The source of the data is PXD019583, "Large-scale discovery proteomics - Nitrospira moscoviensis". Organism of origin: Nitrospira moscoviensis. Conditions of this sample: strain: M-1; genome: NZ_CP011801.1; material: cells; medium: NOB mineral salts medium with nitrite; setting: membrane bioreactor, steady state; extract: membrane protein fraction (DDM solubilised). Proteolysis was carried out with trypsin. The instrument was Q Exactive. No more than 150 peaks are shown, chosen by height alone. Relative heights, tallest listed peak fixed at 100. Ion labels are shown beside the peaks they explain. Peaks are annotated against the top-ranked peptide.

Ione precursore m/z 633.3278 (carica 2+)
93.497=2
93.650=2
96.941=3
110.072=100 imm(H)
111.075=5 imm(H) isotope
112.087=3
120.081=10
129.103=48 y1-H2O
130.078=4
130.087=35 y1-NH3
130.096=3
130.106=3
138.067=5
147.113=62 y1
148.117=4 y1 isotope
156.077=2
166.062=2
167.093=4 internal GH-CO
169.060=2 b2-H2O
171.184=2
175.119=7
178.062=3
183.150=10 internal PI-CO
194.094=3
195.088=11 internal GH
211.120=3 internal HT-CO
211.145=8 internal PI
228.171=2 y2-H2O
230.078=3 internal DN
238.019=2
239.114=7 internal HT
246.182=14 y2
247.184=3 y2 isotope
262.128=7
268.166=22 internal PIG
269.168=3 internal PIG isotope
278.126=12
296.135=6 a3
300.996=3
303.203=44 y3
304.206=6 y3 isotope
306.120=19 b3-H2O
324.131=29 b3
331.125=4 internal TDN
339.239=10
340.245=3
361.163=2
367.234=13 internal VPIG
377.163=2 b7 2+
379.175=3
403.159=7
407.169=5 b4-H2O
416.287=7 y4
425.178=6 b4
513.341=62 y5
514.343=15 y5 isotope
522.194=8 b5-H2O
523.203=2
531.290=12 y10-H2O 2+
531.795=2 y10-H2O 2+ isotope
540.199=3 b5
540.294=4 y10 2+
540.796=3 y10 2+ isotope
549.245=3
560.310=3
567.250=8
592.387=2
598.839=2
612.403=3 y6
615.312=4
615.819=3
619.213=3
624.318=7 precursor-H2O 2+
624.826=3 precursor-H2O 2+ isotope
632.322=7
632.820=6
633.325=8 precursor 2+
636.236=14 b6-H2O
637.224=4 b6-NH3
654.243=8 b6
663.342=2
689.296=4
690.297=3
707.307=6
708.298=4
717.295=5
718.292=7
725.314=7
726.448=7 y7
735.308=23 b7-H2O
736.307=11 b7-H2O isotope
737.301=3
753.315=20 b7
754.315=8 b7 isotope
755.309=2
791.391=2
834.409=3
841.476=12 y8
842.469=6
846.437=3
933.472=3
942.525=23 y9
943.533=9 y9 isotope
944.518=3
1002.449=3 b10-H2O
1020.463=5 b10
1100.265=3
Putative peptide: EGHTDNVPIGVK, confident, 99%
Modifications: none | Calculated monoisotopic mass: 1264.6412 Da | Precursor error: -0.1 ppm | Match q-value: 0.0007 | Species: Nitrospira moscoviensis | Observed mass: 1264.641 Da